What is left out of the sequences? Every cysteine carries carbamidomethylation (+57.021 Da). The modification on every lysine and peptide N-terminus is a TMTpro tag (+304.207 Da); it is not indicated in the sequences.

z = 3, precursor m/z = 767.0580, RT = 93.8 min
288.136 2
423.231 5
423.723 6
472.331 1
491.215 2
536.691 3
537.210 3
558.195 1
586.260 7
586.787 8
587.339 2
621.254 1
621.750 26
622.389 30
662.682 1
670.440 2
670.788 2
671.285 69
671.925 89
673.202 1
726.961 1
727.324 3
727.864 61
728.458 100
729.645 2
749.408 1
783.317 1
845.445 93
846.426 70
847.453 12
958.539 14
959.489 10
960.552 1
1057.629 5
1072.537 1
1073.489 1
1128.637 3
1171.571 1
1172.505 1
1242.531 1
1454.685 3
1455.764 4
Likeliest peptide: DYEACEVAVLPPFTDLR
Confidence: 90%
Next best: -
Precursor error: -0.2 ppm; Intensity explained: 19%; Stretches of unproven order: D1-V7, P11-R17
Ions assigned: y7 = 845.445; y7++ = 423.231; y8 = 958.539; y9 = 1057.629; y10 = 1128.637; b7 = 1171.571; b8 = 1242.531; b10 = 1454.685

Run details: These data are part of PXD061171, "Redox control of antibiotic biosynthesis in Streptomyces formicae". Biological source: Streptomyces formicae. Sample details: material: whole-cell biomass; medium: SFM agar; time: 5 days growth. Protease: trypsin. Instrument: Orbitrap Eclipse, CID.